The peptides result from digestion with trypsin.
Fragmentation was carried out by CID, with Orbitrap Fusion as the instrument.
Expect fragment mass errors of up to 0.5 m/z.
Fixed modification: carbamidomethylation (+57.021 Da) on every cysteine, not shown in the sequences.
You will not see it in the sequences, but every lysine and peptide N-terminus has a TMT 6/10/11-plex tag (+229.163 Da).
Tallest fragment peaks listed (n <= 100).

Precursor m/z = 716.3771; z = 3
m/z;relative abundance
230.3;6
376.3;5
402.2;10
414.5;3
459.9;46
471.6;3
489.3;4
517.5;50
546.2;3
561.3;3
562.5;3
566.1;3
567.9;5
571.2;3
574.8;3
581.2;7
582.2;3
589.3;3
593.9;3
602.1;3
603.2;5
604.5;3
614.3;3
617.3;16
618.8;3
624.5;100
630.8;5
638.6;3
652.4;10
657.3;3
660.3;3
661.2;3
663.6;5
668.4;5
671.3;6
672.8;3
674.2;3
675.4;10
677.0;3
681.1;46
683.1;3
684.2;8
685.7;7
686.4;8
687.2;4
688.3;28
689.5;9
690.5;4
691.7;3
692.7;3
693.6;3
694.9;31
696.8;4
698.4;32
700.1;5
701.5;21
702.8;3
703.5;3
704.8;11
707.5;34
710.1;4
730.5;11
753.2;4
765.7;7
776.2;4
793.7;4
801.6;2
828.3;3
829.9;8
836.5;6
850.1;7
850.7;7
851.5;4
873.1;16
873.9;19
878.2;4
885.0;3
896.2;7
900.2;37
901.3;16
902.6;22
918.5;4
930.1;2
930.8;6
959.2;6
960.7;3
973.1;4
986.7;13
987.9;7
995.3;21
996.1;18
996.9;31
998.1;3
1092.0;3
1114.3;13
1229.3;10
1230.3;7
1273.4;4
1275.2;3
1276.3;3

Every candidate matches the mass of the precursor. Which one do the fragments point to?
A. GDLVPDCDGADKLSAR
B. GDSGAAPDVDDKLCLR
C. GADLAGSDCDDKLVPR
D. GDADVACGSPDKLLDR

B, sequence GDSGAAPDVDDKLCLR. b and y ions with a match: 11 for A, 23 for B, 5 for C and 10 for D.

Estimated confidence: 99%
Peak assignments:
  624.5 y8++
  517.5 y6++
  459.9 y5++
  900.2 b8
  688.3 b6
  873.9 y14++
  901.3 b8 isotope
  617.3 b5
  986.7 b15++
  1114.3 b10
  730.5 y10++
  402.2 b2
  1229.3 b11
  829.9 y13++
  1230.3 b11 isotope
  489.3 b3
  918.5 y5
  546.2 b4
  561.3 y4